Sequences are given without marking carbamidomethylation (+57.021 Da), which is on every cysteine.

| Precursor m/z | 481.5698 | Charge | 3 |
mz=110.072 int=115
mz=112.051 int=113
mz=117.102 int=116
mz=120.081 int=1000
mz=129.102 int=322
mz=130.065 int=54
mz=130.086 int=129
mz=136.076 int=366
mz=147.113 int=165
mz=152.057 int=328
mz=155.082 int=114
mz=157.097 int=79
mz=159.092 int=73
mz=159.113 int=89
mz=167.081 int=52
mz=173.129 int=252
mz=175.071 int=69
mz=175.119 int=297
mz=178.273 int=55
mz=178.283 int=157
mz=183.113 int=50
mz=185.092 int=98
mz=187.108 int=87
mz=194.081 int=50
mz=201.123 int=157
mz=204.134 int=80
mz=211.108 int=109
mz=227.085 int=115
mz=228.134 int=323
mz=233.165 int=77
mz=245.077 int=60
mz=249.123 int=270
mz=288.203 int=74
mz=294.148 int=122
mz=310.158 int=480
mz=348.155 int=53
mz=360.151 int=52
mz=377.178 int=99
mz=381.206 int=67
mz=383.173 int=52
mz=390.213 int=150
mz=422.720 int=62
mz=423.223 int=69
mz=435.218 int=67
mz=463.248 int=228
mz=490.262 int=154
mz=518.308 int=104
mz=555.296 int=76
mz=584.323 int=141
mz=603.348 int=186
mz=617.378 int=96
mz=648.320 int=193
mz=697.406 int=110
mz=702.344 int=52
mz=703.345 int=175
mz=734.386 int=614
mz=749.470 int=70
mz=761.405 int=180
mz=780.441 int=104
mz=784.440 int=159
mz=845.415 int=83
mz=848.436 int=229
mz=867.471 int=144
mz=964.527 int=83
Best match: FEDSPSYVKWGK (confidence 0.99)
Molecular formula: C68H95N15O20; Precursor mass error: -0.1 ppm; Intensity explained: 34%; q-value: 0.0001; Measured neutral mass: 1441.688 Da; Order not shown by the fragments: E2-S4
Fragment assignments:
mz=110.072 int=115 "n/a"
mz=112.051 int=113 "n/a"
mz=117.102 int=116 "n/a"
mz=120.081 int=1000 "immonium F"
mz=129.102 int=322 "y1-H2O"
mz=130.065 int=54 "n/a"
mz=130.086 int=129 "y1-NH3"
mz=136.076 int=366 "immonium Y"
mz=147.113 int=165 "y1"
mz=152.057 int=328 "n/a"
mz=155.082 int=114 "n/a"
mz=157.097 int=79 "n/a"
mz=159.092 int=73 "immonium W"
mz=159.113 int=89 "n/a"
mz=167.081 int=52 "n/a"
mz=173.129 int=252 "n/a"
mz=175.071 int=69 "n/a"
mz=175.119 int=297 "n/a"
mz=178.273 int=55 "n/a"
mz=178.283 int=157 "n/a"
mz=183.113 int=50 "n/a"
mz=185.092 int=98 "n/a"
mz=187.108 int=87 "y2-NH3"
mz=194.081 int=50 "n/a"
mz=201.123 int=157 "n/a"
mz=204.134 int=80 "y2"
mz=211.108 int=109 "n/a"
mz=227.085 int=115 "n/a"
mz=228.134 int=323 "n/a"
mz=233.165 int=77 "n/a"
mz=245.077 int=60 "n/a"
mz=249.123 int=270 "a2"
mz=288.203 int=74 "n/a"
mz=294.148 int=122 "n/a"
mz=310.158 int=480 "n/a"
mz=348.155 int=53 "int PSY"
mz=360.151 int=52 "n/a"
mz=377.178 int=99 "n/a"
mz=381.206 int=67 "n/a"
mz=383.173 int=52 "n/a"
mz=390.213 int=150 "y3"
mz=422.720 int=62 "n/a"
mz=423.223 int=69 "n/a"
mz=435.218 int=67 "n/a"
mz=463.248 int=228 "n/a"
mz=490.262 int=154 "n/a"
mz=518.308 int=104 "y4"
mz=555.296 int=76 "n/a"
mz=584.323 int=141 "n/a"
mz=603.348 int=186 "n/a"
mz=617.378 int=96 "y5"
mz=648.320 int=193 "y11(2+)"
mz=697.406 int=110 "n/a"
mz=702.344 int=52 "n/a"
mz=703.345 int=175 "n/a"
mz=734.386 int=614 "n/a"
mz=749.470 int=70 "n/a"
mz=761.405 int=180 "n/a"
mz=780.441 int=104 "y6"
mz=784.440 int=159 "n/a"
mz=845.415 int=83 "n/a"
mz=848.436 int=229 "n/a"
mz=867.471 int=144 "y7"
mz=964.527 int=83 "y8"

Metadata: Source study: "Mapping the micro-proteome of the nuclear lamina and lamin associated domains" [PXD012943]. The sample derives from Mus musculus. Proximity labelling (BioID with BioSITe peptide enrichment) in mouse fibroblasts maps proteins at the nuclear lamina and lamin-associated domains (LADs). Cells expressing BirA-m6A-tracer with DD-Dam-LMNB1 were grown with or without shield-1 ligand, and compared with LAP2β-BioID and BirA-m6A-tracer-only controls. The proteins underwent trypsin digestion. Mass spectrometer LTQ Orbitrap, fragmentation HCD.